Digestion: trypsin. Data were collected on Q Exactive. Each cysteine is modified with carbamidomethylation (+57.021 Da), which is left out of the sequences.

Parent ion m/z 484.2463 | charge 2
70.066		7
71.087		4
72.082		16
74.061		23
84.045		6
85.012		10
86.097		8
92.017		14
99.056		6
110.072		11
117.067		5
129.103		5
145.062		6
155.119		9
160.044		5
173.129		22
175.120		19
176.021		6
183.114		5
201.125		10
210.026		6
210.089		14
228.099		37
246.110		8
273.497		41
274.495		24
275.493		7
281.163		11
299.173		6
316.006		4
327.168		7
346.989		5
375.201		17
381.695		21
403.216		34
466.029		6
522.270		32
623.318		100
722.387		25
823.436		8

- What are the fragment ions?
  175.120 [y1 +R] | 375.201 [y3 +AE] | 522.270 [y4 +F] | 623.318 [y5 +T] | 722.387 [y6 +V] | 823.436 [y7 +T] | 145.062 [b2 +GS] | 246.110 [b3 +T] | 403.216 [y7-H2O^2] | 228.099 [b3-H2O] | 327.168 [b4-H2O] | 117.067 [a2] | 173.129 [internal TV-CO] | 183.114 [internal TV-H2O] | 201.125 [internal TV] | 72.082 [V immonium] | 74.061 [T immonium] | 84.045 [E-H2O immonium]

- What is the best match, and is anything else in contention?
  * GSTVTFAER (almost certain, 99%)

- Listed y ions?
  y1, y3, y4, y5, y6 and y7.

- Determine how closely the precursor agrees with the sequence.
  Theory gives m/z 484.2458; the error is then +1.0 ppm.

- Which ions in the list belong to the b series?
  b2 and b3.